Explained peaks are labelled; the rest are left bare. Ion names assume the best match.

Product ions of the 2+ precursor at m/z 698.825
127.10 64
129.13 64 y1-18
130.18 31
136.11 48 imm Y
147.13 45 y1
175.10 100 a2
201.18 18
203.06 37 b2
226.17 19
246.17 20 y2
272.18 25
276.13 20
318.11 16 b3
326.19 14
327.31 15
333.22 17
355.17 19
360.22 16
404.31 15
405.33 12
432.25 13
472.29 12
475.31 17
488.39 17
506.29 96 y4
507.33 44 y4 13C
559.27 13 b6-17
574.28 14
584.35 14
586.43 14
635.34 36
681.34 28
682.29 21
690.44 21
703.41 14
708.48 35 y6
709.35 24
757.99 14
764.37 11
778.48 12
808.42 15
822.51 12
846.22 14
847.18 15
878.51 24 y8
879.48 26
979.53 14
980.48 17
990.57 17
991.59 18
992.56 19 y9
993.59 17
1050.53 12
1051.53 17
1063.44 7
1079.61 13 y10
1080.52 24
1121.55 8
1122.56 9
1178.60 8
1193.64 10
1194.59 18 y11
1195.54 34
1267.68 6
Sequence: AMDSNGLSDPYVK 99%
Formula: C59H93N15O22S; Theoretical neutral mass: 1395.6340 Da; Share of listed intensity explained: 40%; Bond coverage: 8 of 12; Neutral mass: 1395.635 Da

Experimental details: The biological source of the sample is Mus musculus. Sample conditions: strain: Swiss; material: brain synaptic membrane fraction; time: postnatal day 15; extract: immunoprecipitation, on-bead tryptic digest. Proteins were subjected to digestion with trypsin. Instrument: Orbitrap Fusion Lumos; fragmentation: HCD. MS2 resolution: low (0.5 m/z tolerance).